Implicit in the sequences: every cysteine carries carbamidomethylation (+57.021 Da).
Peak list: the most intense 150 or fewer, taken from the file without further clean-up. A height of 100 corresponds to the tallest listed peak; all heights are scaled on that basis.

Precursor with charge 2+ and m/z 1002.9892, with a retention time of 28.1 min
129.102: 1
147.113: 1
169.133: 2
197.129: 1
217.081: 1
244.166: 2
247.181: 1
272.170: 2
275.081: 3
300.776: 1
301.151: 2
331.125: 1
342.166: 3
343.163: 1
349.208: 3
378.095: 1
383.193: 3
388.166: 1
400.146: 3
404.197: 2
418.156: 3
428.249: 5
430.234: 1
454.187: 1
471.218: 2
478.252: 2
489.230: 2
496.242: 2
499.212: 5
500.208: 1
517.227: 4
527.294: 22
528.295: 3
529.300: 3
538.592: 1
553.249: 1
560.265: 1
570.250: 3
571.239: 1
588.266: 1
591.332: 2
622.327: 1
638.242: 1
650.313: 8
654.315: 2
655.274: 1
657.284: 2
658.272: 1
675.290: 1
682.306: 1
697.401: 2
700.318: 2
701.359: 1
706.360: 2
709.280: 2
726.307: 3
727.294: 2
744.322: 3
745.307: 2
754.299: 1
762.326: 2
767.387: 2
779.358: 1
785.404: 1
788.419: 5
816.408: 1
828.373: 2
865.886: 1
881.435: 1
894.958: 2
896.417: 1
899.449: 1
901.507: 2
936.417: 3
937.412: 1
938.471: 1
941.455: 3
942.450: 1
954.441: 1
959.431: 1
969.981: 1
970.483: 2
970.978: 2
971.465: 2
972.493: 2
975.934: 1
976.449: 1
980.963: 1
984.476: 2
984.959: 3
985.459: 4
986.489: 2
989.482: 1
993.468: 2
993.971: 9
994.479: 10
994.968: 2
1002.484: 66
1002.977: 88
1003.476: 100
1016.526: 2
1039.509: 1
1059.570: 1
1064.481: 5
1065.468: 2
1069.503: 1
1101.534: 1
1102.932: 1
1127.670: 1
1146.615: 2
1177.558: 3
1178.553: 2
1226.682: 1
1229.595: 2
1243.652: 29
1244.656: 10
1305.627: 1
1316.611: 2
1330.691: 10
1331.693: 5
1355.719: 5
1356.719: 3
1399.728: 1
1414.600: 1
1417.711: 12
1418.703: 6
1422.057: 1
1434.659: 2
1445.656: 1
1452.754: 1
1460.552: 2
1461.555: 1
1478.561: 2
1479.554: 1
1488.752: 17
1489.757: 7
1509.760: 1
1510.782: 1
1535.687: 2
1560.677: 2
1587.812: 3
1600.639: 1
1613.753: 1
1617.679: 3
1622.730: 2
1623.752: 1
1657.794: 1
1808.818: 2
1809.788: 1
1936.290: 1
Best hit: TDNSVASSPSSAISTATPSPK (very strong, 99%)
Modifications: none
Theoretical neutral mass: 2003.9647 Da
Precursor neutral mass: 2003.964 Da
Peaks accounted for: 147.11: y1, 244.17: y2, 428.25: y4, 788.42: y8, 901.51: y9, 1059.57: y11, 1146.62: y12, 1243.65: y13, 622.33: y13^2, 1330.69: y14, 1417.71: y15, 1488.75: y16, 1587.81: y17, 894.96: y19^2, 217.08: b2, 331.13: b3, 418.16: b4, 517.23: b5, 588.27: b6, 675.29: b7, 762.33: b8, 129.10: y1-H2O, 478.25: y10-NH3^2, 1399.73: y15-H2O, 785.40: y17-H2O^2, 400.15: b4-H2O, 499.21: b5-H2O, 500.21: b5-NH3, 570.25: b6-H2O, 571.24: b6-NH3, 657.28: b7-H2O, 658.27: b7-NH3, 744.32: b8-H2O, 745.31: b8-NH3, 1560.68: b17-NH3, 489.23: a5, 560.27: a6, 993.97: parent-H2O^2, 301.15: NSV internal, 343.16: ASSP internal, 383.19: TPSP internal, 994.48: parent-H2O^2 M+1, 1244.66: y13 M+1, 1331.69: y14 M+1, 1418.70: y15 M+1, 1489.76: y16 M+1

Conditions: Sample details: run type: standard. The experiment used HCD for fragmentation. The peptides are synthetic standards.